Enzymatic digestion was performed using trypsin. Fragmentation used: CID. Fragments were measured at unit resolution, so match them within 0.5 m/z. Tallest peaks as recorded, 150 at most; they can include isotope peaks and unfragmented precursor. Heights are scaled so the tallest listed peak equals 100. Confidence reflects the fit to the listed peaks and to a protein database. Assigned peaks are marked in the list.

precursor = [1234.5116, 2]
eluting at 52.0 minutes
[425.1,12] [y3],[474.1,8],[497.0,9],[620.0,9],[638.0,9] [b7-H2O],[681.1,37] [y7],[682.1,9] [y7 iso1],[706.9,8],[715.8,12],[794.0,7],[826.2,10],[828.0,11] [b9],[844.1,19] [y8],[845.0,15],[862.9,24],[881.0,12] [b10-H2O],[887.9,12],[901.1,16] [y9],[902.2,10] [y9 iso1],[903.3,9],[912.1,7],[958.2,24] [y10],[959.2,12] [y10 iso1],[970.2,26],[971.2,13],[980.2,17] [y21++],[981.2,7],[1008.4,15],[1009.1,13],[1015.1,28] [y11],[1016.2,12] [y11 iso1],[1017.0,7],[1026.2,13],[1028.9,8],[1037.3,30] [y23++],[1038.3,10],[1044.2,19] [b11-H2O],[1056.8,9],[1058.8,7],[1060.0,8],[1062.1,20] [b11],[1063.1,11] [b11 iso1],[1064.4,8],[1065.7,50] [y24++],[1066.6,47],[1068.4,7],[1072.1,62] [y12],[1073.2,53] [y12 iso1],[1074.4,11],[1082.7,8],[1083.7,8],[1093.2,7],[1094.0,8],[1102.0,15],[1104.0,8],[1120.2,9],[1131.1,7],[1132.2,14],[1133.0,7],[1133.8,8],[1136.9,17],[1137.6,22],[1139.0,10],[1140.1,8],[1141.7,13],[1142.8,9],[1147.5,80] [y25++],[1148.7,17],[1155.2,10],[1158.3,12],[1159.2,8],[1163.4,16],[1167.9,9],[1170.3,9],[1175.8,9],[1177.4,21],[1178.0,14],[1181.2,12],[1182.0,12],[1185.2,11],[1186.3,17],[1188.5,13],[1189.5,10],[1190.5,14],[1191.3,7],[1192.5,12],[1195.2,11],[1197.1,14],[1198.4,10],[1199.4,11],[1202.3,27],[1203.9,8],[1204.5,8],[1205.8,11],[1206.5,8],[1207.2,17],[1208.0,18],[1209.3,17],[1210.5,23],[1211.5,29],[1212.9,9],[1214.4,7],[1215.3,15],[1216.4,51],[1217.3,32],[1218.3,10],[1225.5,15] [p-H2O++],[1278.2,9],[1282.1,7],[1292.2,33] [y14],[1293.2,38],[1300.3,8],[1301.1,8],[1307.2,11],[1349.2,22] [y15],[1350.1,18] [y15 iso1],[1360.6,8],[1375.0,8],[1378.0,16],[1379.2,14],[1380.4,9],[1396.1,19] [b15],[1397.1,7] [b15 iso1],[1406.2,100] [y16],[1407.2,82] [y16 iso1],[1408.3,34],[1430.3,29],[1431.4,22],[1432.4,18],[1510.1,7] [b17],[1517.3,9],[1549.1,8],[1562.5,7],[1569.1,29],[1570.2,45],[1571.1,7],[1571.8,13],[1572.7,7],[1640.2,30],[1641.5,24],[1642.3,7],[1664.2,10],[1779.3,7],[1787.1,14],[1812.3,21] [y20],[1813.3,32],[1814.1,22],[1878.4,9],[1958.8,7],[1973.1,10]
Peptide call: SSYGGGFGDAYGGGYGGGGYGGAASYR, probability 99%
Mods: none; Formula: C108H142N30O38; Calculated mass: 2467.0101 Da; Mass error: -0.6 ppm; Cleavages seen: 16 of 26; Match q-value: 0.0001; Residues the ladder does not order: G8-D9, A10-Y11, G14-Y15, G21-A24, S25-R27